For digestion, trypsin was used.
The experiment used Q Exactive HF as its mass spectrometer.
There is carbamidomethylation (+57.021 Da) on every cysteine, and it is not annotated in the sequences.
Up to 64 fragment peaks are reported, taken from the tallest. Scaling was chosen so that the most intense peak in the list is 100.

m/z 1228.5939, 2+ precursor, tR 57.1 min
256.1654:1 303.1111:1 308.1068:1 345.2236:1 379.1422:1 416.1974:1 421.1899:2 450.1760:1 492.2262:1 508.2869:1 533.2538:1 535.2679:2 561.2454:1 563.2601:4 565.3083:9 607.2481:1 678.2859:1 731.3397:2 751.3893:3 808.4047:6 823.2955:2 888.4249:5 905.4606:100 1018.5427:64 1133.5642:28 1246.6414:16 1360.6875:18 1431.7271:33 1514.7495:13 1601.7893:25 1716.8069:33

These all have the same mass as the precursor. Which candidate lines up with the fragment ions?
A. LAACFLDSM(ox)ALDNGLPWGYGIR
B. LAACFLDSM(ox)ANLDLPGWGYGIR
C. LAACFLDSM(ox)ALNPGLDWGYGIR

Answer: B

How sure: 99%
Matched peaks: 256.1654 [b3+], 303.1111 [AAC internal], 308.1068 [CF internal], 345.2236 [y3+], 379.1422 [ACF internal], 416.1974 [b4+], 421.1899 [CFL internal], 450.1760 [AACF internal], 492.2262 [ACFL internal], 508.2869 [y4+], 535.2679 [a5+], 561.2454 [PGWGY internal], 563.2601 [b5+], 565.3083 [y5+], 751.3893 [y6+], 808.4047 [y7+], 888.4249 [y8-NH3+], 905.4606 [y8+], 1018.5427 [y9+], 1133.5642 [y10+], 1246.6414 [y11+], 1360.6875 [y12+], 1431.7271 [y13+]